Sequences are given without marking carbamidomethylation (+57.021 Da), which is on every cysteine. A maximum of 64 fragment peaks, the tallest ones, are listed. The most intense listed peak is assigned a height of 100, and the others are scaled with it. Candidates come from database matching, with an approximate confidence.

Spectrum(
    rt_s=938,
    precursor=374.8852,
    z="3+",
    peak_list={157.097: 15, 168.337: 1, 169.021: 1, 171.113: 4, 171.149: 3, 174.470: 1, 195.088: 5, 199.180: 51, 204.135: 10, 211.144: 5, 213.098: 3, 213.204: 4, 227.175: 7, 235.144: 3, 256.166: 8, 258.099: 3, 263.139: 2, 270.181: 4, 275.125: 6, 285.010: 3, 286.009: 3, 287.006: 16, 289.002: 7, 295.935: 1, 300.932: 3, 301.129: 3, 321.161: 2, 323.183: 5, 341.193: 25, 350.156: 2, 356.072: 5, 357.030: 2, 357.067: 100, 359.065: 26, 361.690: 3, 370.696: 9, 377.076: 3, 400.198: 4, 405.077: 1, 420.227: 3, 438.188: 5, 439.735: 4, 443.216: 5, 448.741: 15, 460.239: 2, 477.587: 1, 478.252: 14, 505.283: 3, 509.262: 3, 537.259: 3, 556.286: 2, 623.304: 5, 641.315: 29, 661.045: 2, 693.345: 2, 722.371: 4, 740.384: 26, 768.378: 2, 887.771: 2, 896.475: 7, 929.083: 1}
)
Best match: LIGVVYHHGK (prob. 99%)
Modifications: none
Elemental formula: C53H83N15O12
Error: -0.7 ppm
Bonds covered: 8 of 9
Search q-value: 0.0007
Interpreted peaks:
157.097 int GV
171.113 int IG
195.088 int HG
199.180 a(2)
204.135 y(2)
227.175 b(2)
235.144 int VY-CO
256.166 int GVV
263.139 int VY
270.181 int IGV
275.125 int HH
301.129 int YH
321.161 y(5)^2
323.183 y(3)-H2O
341.193 y(3)
370.696 y(6)^2
400.198 int VYH
420.227 y(7)^2
438.188 int YHH
448.741 y(8)^2
460.239 y(4)-H2O
478.252 y(4)
505.283 y(9)^2
537.259 int VYHH
641.315 y(5)
740.384 y(6)
896.475 y(8)

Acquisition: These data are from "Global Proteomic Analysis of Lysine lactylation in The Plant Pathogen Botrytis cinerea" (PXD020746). Experimental condition: organism: Botrytis cinerea; strain: B05.10; material: mycelium; genotype: wild type; medium: YEPD; extract: anti-lactyllysine enriched tryptic peptides. The protease used was trypsin. How were the spectra acquired? On Q Exactive HF, using HCD.